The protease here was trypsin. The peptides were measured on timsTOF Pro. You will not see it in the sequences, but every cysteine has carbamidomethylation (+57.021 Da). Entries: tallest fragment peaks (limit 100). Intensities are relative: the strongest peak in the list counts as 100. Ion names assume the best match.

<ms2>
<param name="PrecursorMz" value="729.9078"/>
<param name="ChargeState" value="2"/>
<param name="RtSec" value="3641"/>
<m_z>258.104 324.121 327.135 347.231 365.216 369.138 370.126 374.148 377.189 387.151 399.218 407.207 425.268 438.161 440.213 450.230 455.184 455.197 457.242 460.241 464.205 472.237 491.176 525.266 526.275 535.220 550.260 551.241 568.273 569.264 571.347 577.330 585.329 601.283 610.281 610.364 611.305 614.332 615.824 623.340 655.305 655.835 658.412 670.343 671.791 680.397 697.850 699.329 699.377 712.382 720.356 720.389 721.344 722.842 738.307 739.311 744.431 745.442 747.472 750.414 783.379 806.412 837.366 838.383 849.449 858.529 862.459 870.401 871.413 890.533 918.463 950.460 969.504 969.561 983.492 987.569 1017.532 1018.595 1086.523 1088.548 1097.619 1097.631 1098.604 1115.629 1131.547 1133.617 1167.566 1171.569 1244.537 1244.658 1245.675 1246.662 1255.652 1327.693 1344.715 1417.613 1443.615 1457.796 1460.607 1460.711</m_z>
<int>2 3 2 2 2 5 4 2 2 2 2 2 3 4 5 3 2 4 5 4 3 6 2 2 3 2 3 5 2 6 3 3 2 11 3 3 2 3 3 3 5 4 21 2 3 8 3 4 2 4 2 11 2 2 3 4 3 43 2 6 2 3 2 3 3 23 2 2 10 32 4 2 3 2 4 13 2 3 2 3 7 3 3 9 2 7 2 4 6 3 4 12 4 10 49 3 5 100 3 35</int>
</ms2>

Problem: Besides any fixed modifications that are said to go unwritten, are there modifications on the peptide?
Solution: No, there is none to report.

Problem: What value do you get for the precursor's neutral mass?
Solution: Result 1457.801 Da; calc: (m/z − 1.00728) × 2.

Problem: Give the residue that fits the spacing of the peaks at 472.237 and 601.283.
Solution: That is a gap of 129.046, so it matches glutamate (E) (residue mass 129.043).

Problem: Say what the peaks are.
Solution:
y3 +ISK: 347.231
y6 +PTL: 658.412
y7 +S: 745.442
y8 +I: 858.529
y9 +E: 987.569
y10 +Q: 1115.629
y11 +E: 1244.658
b4: 472.237
b5 +E: 601.283
y9-H2O: 969.561
y10-H2O: 1097.619
y10-NH3: 1098.604
y11-NH3++: 614.332
b7-H2O: 783.379
EQE-H2O internal: 369.138
EQE internal: 387.151

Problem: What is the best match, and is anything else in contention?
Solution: TLEQEISPTLISK
Probability: 99%

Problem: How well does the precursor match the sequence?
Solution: We calculate m/z 729.9061, so the error is +2.3 ppm.